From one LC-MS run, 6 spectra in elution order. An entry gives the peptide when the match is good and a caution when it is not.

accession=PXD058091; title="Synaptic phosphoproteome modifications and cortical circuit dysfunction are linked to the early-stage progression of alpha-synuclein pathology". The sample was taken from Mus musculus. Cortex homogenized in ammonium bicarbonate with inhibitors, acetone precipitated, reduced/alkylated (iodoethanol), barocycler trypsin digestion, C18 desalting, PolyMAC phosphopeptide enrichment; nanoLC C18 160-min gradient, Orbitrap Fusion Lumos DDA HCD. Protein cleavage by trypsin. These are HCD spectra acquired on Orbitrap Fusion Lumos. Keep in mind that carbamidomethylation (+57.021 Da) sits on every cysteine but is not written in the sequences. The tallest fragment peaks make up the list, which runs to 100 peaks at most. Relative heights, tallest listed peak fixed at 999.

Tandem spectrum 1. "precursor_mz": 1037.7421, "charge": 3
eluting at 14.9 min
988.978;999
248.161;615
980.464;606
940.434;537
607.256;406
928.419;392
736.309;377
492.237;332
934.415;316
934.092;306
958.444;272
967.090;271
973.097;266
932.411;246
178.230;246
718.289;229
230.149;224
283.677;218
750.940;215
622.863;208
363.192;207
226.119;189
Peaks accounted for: no ion series assigned
ID: no peptide assigned

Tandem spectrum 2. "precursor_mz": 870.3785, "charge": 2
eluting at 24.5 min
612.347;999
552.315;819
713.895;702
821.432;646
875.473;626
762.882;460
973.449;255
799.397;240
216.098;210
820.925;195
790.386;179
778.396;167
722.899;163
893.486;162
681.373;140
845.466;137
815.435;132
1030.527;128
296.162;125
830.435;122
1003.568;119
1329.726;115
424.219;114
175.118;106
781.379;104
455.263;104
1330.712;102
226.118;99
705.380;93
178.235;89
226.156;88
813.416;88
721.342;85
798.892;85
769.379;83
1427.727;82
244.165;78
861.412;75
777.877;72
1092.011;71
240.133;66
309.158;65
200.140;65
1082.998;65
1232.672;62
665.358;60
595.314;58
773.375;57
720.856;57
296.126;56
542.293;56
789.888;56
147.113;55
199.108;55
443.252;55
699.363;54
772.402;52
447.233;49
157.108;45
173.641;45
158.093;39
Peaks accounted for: no ion series assigned
ID: unassigned

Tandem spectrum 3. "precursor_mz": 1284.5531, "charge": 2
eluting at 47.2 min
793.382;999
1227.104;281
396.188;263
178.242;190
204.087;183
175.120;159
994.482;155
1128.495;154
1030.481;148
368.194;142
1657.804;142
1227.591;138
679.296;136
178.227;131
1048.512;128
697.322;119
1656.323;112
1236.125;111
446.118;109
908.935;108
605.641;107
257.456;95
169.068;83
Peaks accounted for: no ion series assigned
ID: unknown

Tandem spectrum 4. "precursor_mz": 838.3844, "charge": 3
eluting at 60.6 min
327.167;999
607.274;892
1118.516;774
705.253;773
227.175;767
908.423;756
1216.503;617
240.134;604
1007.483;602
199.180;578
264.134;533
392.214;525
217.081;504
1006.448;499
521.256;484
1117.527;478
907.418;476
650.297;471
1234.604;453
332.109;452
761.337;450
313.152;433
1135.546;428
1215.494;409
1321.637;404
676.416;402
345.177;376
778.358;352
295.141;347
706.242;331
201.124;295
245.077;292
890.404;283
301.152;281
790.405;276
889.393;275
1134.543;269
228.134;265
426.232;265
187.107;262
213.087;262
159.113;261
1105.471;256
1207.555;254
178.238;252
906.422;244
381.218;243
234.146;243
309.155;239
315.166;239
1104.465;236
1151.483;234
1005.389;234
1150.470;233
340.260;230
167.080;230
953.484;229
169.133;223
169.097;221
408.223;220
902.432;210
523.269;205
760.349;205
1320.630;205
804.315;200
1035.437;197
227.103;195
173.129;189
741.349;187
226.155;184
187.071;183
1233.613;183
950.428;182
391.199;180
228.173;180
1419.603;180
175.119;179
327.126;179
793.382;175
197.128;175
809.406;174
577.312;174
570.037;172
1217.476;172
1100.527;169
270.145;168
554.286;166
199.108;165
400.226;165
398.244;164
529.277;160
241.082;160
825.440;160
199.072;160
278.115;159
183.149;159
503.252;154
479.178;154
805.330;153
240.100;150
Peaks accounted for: no ion series assigned
ID: unassigned

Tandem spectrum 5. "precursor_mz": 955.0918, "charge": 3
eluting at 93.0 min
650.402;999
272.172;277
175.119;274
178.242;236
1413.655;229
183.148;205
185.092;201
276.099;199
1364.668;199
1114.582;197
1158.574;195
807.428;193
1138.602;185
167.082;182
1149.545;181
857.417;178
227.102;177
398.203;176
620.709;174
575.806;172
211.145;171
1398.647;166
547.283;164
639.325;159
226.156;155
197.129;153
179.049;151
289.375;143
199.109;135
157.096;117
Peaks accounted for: no ion series assigned
ID: not identified

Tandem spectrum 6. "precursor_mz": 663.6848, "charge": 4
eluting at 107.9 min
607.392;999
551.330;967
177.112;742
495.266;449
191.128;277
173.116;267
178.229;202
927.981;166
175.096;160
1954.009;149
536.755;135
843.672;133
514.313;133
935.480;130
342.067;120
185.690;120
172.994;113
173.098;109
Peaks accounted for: no ion series assigned
ID: unidentified